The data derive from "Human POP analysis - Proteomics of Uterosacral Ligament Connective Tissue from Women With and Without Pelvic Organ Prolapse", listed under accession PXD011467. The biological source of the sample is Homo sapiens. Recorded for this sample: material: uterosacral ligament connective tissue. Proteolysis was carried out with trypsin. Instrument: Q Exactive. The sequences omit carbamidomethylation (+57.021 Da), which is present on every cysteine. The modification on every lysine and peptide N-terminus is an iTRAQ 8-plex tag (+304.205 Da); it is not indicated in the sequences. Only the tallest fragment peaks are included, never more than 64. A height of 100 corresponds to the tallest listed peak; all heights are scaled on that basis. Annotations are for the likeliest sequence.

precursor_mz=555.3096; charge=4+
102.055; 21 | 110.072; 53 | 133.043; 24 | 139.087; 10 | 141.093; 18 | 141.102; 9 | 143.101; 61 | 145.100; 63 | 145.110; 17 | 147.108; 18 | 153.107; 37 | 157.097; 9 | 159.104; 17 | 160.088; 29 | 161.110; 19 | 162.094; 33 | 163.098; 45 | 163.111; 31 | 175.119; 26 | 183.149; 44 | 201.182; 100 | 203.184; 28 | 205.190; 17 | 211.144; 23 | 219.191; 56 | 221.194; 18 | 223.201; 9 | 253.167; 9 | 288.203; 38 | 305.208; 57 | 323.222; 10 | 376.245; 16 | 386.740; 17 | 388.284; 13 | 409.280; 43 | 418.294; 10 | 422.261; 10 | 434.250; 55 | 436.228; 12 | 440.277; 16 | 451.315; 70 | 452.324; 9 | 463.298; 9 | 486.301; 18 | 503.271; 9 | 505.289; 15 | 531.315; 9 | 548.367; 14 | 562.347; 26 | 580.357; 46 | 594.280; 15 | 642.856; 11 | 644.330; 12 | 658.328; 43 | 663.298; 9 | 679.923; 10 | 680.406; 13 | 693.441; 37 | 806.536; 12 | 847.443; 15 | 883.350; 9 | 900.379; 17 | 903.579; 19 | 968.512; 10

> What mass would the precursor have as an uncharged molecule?
The value is 2217.209 Da, the product of (m/z − 1.00728) and 4.

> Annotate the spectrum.
451.315 → y1+
580.357 → y2+
693.441 → y3+
903.579 → y5+
434.250 → b1+
594.280 → b2+
883.350 → b4+
658.328 → b5++
562.347 → y2-H2O+
102.055 → immonium E
133.043 → immonium C(cam)
305.208 → cleaved tag

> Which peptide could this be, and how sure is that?
ECCEKPLLEK (confidence 0.99)

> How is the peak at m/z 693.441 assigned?
m/z 693.441 is due to y3+, that is, the last 3 residues (LEK), charge 1+.

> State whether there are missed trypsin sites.
None.